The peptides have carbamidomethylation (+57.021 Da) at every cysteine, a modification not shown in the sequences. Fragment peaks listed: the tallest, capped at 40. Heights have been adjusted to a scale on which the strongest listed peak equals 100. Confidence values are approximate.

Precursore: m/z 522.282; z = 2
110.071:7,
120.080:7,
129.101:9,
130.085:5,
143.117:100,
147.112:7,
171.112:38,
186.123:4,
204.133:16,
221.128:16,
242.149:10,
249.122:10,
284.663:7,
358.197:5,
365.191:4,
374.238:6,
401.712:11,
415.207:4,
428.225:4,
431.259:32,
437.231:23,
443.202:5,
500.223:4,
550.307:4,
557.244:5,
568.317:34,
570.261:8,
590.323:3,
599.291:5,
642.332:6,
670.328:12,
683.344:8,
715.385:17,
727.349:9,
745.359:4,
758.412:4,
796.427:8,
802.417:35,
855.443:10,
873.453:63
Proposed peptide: GIASFHGGLGK
Confidence: 0.99
Molecular formula: C47H74N14O13; Calculated monoisotopic mass: 1042.5560 Da; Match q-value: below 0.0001; Source protein: Dienelactone hydrolase (Fjoh_4659, A5FAV7); Organism: Flavobacterium johnsoniae
Peak labels: imm H at 110.071; imm F at 120.080; y1-H2O at 129.101; y1-NH3 at 130.085; a2 at 143.117; y1 at 147.112; b2 at 171.112; y2-H2O at 186.123; y2 at 204.133; b3 at 242.149; y6^2 at 284.663; y7^2 at 358.197; HGGL internal at 365.191; y4 at 374.238; y8^2 at 401.712; y9-H2O^2 at 428.225; y5 at 431.259; y9^2 at 437.231; ASFH internal at 443.202; y6 at 568.317; a7 at 642.332; b7 at 670.328; y7 at 715.385; b8 at 727.349; y8 at 802.417; y9-H2O at 855.443; y9 at 873.453

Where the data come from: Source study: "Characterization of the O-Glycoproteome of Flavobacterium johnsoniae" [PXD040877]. Organism of origin: Flavobacterium johnsoniae UW101. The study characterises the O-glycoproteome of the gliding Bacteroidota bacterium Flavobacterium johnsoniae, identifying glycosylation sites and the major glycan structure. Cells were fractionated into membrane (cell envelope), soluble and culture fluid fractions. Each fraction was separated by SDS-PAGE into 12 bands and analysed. The sample: strain: UW101; material: soluble fraction; extract: SDS-PAGE gel bands, trypsin digest. The digestion used trypsin. Tandem mass spectra were obtained on Orbitrap Fusion Lumos.